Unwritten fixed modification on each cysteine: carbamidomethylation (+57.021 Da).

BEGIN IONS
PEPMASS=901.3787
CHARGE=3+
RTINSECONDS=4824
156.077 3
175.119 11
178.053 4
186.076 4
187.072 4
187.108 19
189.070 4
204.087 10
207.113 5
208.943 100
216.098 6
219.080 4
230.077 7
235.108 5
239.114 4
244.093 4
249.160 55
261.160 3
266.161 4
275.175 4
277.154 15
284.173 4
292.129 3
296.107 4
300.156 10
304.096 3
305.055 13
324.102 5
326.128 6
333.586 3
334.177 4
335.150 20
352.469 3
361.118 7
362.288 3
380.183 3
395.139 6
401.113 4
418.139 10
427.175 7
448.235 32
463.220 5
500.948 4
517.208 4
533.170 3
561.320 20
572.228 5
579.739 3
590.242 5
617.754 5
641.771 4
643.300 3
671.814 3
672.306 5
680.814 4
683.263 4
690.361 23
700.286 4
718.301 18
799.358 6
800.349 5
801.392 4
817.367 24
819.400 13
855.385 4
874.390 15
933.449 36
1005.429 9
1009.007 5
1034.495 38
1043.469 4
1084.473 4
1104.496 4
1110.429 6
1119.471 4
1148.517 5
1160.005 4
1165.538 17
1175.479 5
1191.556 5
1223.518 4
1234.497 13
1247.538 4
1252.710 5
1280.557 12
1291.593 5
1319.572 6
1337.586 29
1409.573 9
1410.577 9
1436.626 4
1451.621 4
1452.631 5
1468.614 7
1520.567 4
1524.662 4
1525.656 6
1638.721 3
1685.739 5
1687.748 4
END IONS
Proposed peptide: GMHTYQVGMNDMGDMTNEEILCR
Probability correct: 0.99
Molecular formula: C108H172N32O39S5
Error: +2.9 ppm
Bonds covered: 21 of 22
Protein's organism: Mus musculus
Peptide ends: one end was not made by the enzyme
Order not fixed by the main ion series: G1-M2
Identified fragments: 175.12 = y1, 189.07 = b2, 216.10 = internal TN, 230.08 = internal ND, 239.11 = internal HT, 244.09 = internal NE, 292.13 = internal YQ, 304.10 = internal DMG, 326.13 = b3, 335.15 = y2, 361.12 = internal MND, 418.14 = internal GMND, 427.18 = b4, 448.24 = y3, 561.32 = y4, 572.23 = b5-H2O, 590.24 = b5, 617.75 = b11++, 690.36 = y5, 700.29 = b6-H2O, 718.30 = b6, 799.36 = b7-H2O, 800.35 = b7-NH3, 801.39 = y6-H2O, 817.37 = b7, 819.40 = y6, 874.39 = b8, 933.45 = y7, 1005.43 = b9, 1034.50 = y8, 1119.47 = b10, 1148.52 = y9-NH3, 1165.54 = y9, 1175.48 = b21-H2O++, 1234.50 = b11, 1280.56 = y10, 1319.57 = y11-H2O, 1337.59 = y11, 1468.61 = y12, 1520.57 = b14-NH3

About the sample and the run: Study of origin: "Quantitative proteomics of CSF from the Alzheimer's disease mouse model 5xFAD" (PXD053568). The sample material stems from Mus musculus. Enzyme used for proteolysis: trypsin. Fragmentation: HCD; instrument: Q Exactive HF.